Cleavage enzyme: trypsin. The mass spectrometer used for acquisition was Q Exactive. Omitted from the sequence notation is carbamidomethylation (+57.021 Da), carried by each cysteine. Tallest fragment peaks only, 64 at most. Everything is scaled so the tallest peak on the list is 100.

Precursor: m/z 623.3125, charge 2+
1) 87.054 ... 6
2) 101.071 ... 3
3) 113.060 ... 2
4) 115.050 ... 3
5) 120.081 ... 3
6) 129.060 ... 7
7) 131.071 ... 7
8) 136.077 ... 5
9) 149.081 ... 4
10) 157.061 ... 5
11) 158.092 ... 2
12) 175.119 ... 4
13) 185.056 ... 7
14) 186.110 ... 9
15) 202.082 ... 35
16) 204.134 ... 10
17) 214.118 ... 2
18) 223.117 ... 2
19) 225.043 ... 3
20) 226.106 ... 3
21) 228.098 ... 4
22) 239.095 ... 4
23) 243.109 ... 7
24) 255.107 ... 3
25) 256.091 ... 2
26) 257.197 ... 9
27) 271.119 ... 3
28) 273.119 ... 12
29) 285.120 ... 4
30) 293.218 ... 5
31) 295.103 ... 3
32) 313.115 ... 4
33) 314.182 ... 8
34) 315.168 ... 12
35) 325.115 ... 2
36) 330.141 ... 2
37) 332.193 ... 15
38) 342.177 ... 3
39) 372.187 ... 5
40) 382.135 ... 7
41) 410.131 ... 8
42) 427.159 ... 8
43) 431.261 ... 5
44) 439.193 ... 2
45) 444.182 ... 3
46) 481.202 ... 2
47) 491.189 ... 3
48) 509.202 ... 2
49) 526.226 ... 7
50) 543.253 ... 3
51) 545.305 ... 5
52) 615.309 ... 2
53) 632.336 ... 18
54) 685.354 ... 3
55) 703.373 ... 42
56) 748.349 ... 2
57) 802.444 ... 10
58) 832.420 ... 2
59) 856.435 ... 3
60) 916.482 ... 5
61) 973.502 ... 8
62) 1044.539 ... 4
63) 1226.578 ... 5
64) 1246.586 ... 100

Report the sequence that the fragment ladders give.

A neutral mass of 1244.610 Da follows from the precursor at m/z 623.3125 with charge 2+.

y series from the C-terminal end, starting value H2O + H+ (19.018):
y2 204.134: +185.116 = a gap that may be G + K (this step gives no order)
y3 332.193: +128.059 = Q
y4 431.261: +99.068 = V
y5 545.305: +114.044 = N
y6 632.336: +87.031 = S
y7 703.373: +71.037 = A
y8 802.444: +99.071 = V
y9 916.482: +114.038 = N
y10 973.502: +57.020 = G
y11 1044.539: +71.037 = A
From the last y ion to the intact peptide (MH+): 201.08 = a gap that may be N + S (this step gives no order)

For the b series, read from the N-terminus and start from a proton (1.007):
b2 202.082: +201.075 = a gap that may be N + S (this step gives no order)
b3 273.119: +71.037 = A
b4 330.141: +57.022 = G
b5 444.182: +114.041 = N
b6 543.253: +99.071 = V

Partial sequence: <201.075>AGNVASNVQ<185.116>.

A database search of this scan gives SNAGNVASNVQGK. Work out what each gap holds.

The gap of 201.075 is SN, calculated 201.075.
The gap of 185.116 is GK, calculated 185.116.
Calculated mass 1244.611 Da; observed 1244.610 Da.

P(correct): 0.99
Annotation: 204.134: y2 +GK; 332.193: y3 +Q; 431.261: y4 +V; 545.305: y5 +N; 632.336: y6 +S; 703.373: y7 +A; 802.444: y8 +V; 916.482: y9 +N; 973.502: y10 +G; 1044.539: y11 +A; 202.082: b2 +SN; 273.119: b3 +A; 330.141: b4 +G; 444.182: b5 +N; 543.253: b6 +V; 314.182: y3-H2O; 315.168: y3-NH3; 615.309: y6-NH3; 185.056: b2-NH3; 255.107: b3-H2O; 256.091: b3-NH3; 313.115: b4-NH3; 427.159: b5-NH3; 526.226: b6-NH3; 214.118: internal NV; 243.109: internal NAG; 342.177: internal NVQ; 372.187: internal NVAS; 87.054: Imm-N; 101.071: Imm-Q